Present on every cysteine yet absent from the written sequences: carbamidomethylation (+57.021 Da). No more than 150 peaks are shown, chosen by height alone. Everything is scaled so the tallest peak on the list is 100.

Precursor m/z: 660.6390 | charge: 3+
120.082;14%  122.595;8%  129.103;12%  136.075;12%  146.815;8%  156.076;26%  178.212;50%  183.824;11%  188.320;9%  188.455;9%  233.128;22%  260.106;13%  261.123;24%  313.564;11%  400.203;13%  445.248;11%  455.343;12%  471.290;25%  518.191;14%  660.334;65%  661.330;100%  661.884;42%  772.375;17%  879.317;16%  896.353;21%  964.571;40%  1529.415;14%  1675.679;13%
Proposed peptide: M(ox)PGDTYSQLAQMQILMH
Match probability: 0.90
Could also be: none
PTMs: oxidation on M1; Molecular formula: C84H134N22O27S3; Calculated monoisotopic mass: 1978.8951 Da; Precursor error: +0.0 ppm; Intensity explained: 19%; Bonds covered: 5 of 16; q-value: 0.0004; Neutral mass: 1978.895 Da; Order not shown by the fragments: M1-T5, Y6-Q8, L9-Q11, M12-I14, L15-M16
Peak annotations:
156.076  y1
400.203  y3
772.375  y6
518.191  b5
896.353  b8
879.317  b8-NH3
136.075  imm(Y)

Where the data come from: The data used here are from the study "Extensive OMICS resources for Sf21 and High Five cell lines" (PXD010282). Organisms in this study: Spodoptera frugiperda and Trichoplusia ni. Recorded for this sample: strain: High Five; material: cells; extract: tryptic peptides, high pH reversed-phase prefractionated; method: MaxQuant Andromeda peak list, HCD FTMS. Digestion was done with trypsin. The peak lists were processed by MaxQuant, which moves fragments of known charge to their 1+ m/z.